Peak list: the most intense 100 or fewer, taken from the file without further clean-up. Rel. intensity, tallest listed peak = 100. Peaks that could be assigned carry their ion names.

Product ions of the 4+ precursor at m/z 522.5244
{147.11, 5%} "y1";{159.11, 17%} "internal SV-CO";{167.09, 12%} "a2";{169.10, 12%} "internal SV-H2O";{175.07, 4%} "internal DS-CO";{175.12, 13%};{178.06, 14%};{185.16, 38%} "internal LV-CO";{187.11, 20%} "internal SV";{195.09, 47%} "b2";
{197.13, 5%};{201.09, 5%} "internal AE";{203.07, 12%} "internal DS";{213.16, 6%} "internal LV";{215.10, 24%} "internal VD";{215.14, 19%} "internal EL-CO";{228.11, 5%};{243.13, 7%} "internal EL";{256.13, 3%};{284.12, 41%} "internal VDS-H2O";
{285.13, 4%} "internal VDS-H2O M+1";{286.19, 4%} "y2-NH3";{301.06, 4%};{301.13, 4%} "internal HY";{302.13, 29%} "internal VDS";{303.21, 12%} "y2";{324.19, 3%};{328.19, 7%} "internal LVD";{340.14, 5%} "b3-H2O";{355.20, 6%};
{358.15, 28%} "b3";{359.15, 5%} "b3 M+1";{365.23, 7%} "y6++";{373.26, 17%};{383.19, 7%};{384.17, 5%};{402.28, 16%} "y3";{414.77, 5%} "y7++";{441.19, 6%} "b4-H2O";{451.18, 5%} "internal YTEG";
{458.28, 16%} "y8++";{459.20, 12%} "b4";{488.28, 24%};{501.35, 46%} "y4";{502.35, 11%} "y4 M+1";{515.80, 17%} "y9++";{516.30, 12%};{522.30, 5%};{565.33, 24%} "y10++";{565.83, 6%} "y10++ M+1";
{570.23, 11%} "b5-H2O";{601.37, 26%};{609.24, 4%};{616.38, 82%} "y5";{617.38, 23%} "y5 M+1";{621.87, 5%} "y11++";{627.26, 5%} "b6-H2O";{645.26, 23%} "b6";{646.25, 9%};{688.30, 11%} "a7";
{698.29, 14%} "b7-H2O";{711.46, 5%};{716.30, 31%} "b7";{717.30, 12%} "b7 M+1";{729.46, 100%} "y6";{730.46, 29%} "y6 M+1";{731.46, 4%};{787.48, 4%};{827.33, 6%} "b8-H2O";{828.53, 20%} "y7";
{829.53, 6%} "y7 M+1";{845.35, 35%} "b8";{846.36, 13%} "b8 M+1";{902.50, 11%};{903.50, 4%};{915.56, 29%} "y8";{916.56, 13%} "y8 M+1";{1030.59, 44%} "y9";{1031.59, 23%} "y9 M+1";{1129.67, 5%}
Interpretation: GHYTEGAELVDSVLDVVRK
Probability correct: 99%
Other candidates: none
PTMs: none | Formula: C91H147N25O31 | Theoretical neutral mass: 2086.0695 Da | Precursor mass error: -0.5 ppm | Precursor neutral mass: 2086.068 Da

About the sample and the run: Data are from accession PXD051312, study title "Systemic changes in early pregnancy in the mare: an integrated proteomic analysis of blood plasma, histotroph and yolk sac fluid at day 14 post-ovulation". Biological source: Equus caballus. Proteins were cut into peptides with trypsin. Method used for fragmentation: HCD.